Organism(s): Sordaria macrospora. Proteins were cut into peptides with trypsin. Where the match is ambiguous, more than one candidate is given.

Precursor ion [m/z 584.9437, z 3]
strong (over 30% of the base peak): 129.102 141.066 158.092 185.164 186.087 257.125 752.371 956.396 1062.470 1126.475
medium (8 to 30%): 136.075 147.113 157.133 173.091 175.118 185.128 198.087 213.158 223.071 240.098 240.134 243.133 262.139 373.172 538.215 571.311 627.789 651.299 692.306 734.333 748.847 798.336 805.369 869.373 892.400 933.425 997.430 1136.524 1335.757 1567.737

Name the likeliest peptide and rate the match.
NAALEKEQAM(+15.99)IM(+15.99)EDK
Confidence: 99%

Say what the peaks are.
mz,ion
147.113,y1
262.139,y2
538.215,y4
651.299,y5
798.336,y6
869.373,y7
997.430,y8
1126.475,y9
627.789,y10^2+
692.306,y11^2+
748.847,y12^2+
1567.737,y13
186.087,b2
257.125,b3
129.102,y1-H2O
373.172,y3-H2O
734.333,y6-CH4SO
805.369,y7-CH4SO
1062.470,y9-CH4SO
240.098,b3-NH3
158.092,a2
157.133,AL-CO internal
185.128,AL internal
243.133,LE internal

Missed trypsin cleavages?
Yes: after K6 (1 in all).

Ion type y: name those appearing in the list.
y1, y2, y4, y5, y6, y7, y8, y9, y10, y11, y12 and y13.